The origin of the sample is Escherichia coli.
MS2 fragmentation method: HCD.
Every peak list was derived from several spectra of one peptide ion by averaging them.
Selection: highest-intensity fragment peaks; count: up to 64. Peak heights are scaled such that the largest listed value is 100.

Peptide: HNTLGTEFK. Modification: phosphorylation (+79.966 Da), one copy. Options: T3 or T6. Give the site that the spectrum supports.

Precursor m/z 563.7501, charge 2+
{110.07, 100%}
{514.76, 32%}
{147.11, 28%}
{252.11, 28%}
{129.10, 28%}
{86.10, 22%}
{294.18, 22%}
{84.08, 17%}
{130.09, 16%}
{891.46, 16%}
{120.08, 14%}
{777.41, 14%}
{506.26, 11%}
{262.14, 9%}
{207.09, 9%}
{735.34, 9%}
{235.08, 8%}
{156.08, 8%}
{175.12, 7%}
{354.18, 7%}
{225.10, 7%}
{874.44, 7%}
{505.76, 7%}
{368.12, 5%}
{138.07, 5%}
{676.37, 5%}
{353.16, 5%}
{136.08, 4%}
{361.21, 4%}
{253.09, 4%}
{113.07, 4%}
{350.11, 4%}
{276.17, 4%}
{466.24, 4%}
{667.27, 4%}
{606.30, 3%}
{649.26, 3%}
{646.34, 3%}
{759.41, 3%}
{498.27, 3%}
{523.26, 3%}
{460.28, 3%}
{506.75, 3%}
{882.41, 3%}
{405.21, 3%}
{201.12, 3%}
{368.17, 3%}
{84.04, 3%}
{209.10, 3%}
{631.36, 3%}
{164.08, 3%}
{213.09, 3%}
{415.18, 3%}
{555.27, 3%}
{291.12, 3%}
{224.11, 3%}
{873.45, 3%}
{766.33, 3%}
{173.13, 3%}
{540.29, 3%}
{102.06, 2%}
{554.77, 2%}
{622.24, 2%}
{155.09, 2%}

b3 at 353.16, b4 at 466.24 and b5 at 523.26 can be matched with the modification on T6, but not with it on T3. Result: site T6, HNTLGT(+79.97)EFK.

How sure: 0.99
Fragment assignments: 110.07 (imm(H)) | 514.76 (precursor-H3PO4²⁺) | 147.11 (y1) | 252.11 (b2) | 129.10 (y1-H2O) | 86.10 (imm(L/I)) | 294.18 (y2) | 84.08 (imm(K-NH3)) | 130.09 (y1-NH3) | 891.46 (y8-H3PO4) | 120.08 (imm(F)) | 777.41 (y7-H3PO4) | 506.26 (y4-H3PO4) | 735.34 (b7-H3PO4) | 235.08 (b2-NH3) | 676.37 (y6-H3PO4) | 353.16 (b3) | 276.17 (y2-H2O) | 466.24 (b4) | 606.30 (b6-H3PO4) | 523.26 (b5) | 882.41 (b8-H3PO4) | 405.21 (y3-H2O) | 368.17 (b7-H3PO4²⁺) | 84.04 (imm(E-H2O)) | 224.11 (a2) | 102.06 (imm(E))